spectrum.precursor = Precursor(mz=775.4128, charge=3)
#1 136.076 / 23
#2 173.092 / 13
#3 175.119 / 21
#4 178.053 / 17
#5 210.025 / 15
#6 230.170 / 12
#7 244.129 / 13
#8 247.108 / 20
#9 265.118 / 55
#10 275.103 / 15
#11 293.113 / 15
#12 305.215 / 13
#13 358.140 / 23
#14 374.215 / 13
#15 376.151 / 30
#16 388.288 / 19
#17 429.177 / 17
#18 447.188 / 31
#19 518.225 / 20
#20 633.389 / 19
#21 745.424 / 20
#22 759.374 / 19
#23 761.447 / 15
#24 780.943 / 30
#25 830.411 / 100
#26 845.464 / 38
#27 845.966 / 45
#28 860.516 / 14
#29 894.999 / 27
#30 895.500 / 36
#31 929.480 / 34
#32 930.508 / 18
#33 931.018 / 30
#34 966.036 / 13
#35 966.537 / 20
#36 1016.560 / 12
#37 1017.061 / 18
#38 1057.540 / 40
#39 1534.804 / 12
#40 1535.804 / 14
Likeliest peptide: EYTAAVEAK[TMTpro]QVAQQEAQR, almost certain
Modified residues: a TMTpro tag on K9 | Theoretical neutral mass: 2323.2093 Da | Error: +3.1 ppm | Bonds covered: 13 of 17 | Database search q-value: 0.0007 | Protein match: Prohibitin-2 (Phb2, O35129) | Protein positions: 192-209 | Protein's organism: Mus musculus | Precursor neutral mass: 2323.217 Da | Residues whose order the peaks leave open: E1-Y2, Q13-E15, A16-Q17
Labelled peaks: y1+ at 175.119; y3+ at 374.215; y6+ at 759.374; y7+ at 830.411; y8+ at 929.480; y9+ at 1057.540; y10++ at 745.424; y11++ at 780.943; y12++ at 845.464; y13++ at 894.999; y14++ at 930.508; y15++ at 966.036; y16++ at 1016.560; b2+ at 293.113; b2-H2O+ at 275.103; b3-H2O+ at 376.151; b4-H2O+ at 447.188; b5-H2O+ at 518.225; a2+ at 265.118; int. TA at 173.092; int. TAA at 244.129; int. EAK[TMTpro] at 633.389; int. EAK[TMTpro]Q at 761.447; immonium Y at 136.076; intact tag at 305.215; y12++ isotope at 845.966; y13++ isotope at 895.500; y15++ isotope at 966.537; y16++ isotope at 1017.061

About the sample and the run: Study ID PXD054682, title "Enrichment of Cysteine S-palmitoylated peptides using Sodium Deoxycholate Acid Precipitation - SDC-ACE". The study covers Acyrthosiphon pisum and Mus musculus. The study introduces SDC-ACE, an enrichment method for S-palmitoylated peptides based on their co-precipitation with sodium deoxycholate under acidic conditions. It is applied to mouse brain, to six mouse tissues compared by TMTpro labelling, and to brains of diabetic db/db mice versus wild type. Sample details: material: tissue membrane protein fraction (pooled TMT mix of six tissues); tmt channels: kidney, heart, brain, liver, brown adipose tissue, white adipose tissue (2 replicates each), tissue mixture; extract: SDC-ACE enriched de-palmitoylated peptides; method: TMTpro labelling, high pH RP fractionation, Orbitrap Exploris 480, HCD; fraction: high pH fraction 04. Digest: trypsin. Fragmentation type: HCD.